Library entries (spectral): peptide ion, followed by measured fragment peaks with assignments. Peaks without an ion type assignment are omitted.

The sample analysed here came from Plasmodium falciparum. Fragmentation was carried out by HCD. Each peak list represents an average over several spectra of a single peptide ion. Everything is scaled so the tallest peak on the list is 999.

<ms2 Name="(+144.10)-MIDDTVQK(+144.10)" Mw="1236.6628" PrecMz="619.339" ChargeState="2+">
<masses>291.22 504.26 734.42 962.53 402.25 849.44 145.11 419.27 276.15 518.34 401.26 610.34 248.15 702.33 720.34 389.23 819.40 801.39 947.46 332.11 314.10 717.39 832.42 361.24 831.43 716.41 945.51 944.52 601.38 602.36 217.08 344.14</masses>
<heights>999 766 641 597 581 574 481 475 461 372 251 220 218 217 201 145 129 112 83 56 56 51 48 41 41 40 35 34 29 29 26 22</heights>
<assignment>"y1" "b3" "y5" "y7" "y2-NH3" "y6" "intact tag" "y2" "b1" "y3" "y2-H2O" "prec-H2O²⁺" "a1" "b5-H2O" "b5" "b2" "b6" "b6-H2O" "b7" "DDT internal" "DDT-H2O internal" "y5-NH3" "y6-NH3" "a2" "y6-H2O" "y5-H2O" "y7-NH3" "y7-H2O" "y4-H2O" "y4-NH3" "DT internal" "IDD internal"</assignment>
</ms2>
Chance of being right: 0.99

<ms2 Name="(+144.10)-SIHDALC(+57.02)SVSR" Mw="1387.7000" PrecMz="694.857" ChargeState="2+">
<masses>792.40 907.43 232.14 1044.49 145.11 110.07 597.31 345.23 454.29 175.12 522.75 608.28 721.37 204.15 1157.58 482.29 668.35 317.23 253.09 685.85 448.25 334.68 781.44 262.15 437.21 158.09 324.13 327.22 133.04 890.41 251.15 1027.47 361.22 391.22 579.29 774.39 223.16 889.42 366.18 775.39 505.75 591.26 1026.47</masses>
<heights>999 757 695 612 481 438 428 348 342 314 219 200 199 191 183 165 165 152 151 150 124 101 83 78 73 70 68 66 60 53 51 50 49 48 48 46 42 41 41 41 40 37 37</heights>
<assignment>"y7" "y8" "b1" "y9" "intact tag" "Imm-H" "b4" "b2" "a3" "y1" "y9²⁺" "y5" "y6" "a1" "y10" "b3" "b5" "a2" "HD internal" "prec-H2O²⁺" "y4" "b5²⁺" "b6" "y2" "IHDA internal" "y1-NH3" "HDA internal" "b2-H2O" "Imm-C(cam)" "y8-NH3" "IH internal" "y9-NH3" "y3" "b6²⁺" "y10²⁺" "y7-H2O" "IH-CO internal" "y8-H2O" "IHD internal" "y7-NH3" "b8-H2O²⁺" "y5-NH3" "y9-H2O"</assignment>
</ms2>
Chance of being right: 0.99

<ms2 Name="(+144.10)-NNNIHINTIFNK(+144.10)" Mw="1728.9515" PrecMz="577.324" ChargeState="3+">
<masses>110.07 600.32 487.24 291.21 369.19 552.33 405.26 145.11 572.33 482.76 524.28 737.38 665.41 228.13 388.23 880.50 223.15 425.74 766.46 311.17 229.09 251.15 216.10 259.15 373.19 709.39 329.18 863.48 198.09 533.29 535.30 200.14 365.20 993.59 470.21</masses>
<heights>999 631 564 546 419 395 304 288 183 120 110 107 84 83 81 81 67 62 58 57 56 55 53 47 47 45 44 40 38 33 30 29 24 23 22</heights>
<assignment>"Imm-H" "b4" "b3" "y1" "b5²⁺" "y3" "y2" "intact tag" "a4" "b7²⁺" "b8-H2O²⁺" "b5" "y4" "NI internal" "y2-NH3" "y6" "IH-CO internal" "b6²⁺" "y5" "INT-H2O internal" "NN internal" "IH internal" "NT internal" "b1" "b2" "a5" "INT internal" "y6-NH3" "NT-H2O internal" "b8²⁺" "y3-NH3" "NI-CO internal" "NIH internal" "y7" "b3-NH3"</assignment>
</ms2>
Chance of being right: 0.99

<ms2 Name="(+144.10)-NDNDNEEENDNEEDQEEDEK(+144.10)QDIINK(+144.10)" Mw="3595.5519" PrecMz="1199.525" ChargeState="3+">
<masses>291.22 603.25 405.26 638.38 518.34 631.43 629.37 846.34 374.18 145.11 573.86 880.45 888.96 259.15 488.22 244.09 402.25 388.23 226.08 717.29 230.08 746.46 874.51 847.33 879.96 645.33 760.42</masses>
<heights>999 665 587 430 384 347 276 268 262 234 170 163 145 143 140 138 125 125 124 119 101 85 76 71 66 60 58</heights>
<assignment>"y1" "b4" "y2" "y8²⁺" "y3" "y4" "y8-H2O²⁺" "b6" "b2" "intact tag" "y7²⁺" "y12-NH3²⁺" "y12²⁺" "b1" "b3" "NE internal" "EK(+144.10) internal" "y2-NH3" "NE-H2O internal" "b5" "DN internal" "y5" "y6" "b6 isotope" "y12-H2O²⁺" "DEK(+144.10)Q internal" "y10²⁺"</assignment>
</ms2>
Chance of being right: 0.99

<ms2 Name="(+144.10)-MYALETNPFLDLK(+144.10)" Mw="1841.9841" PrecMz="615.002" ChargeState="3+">
<masses>291.22 404.30 510.25 217.13 519.33 632.41 623.34 136.08 245.13 752.38 145.11 779.48 835.42 876.54 439.22 586.34 102.06 438.77 276.15 967.47 216.10 243.14 473.24 853.43 482.26 595.34</masses>
<heights>999 871 552 335 328 299 282 198 193 186 167 129 116 114 112 99 91 82 82 79 68 67 63 59 57 56</heights>
<assignment>"y1" "y2" "b3" "PF-CO internal" "y3" "y4" "b4" "Imm-Y" "PF internal" "b5" "intact tag" "y5" "b6-H2O" "y6" "b2" "PFLDL internal" "Imm-E" "y6²⁺" "b1" "b7" "TN internal" "LE internal" "PFLD internal" "b6" "a3" "a4"</assignment>
</ms2>
Chance of being right: 0.99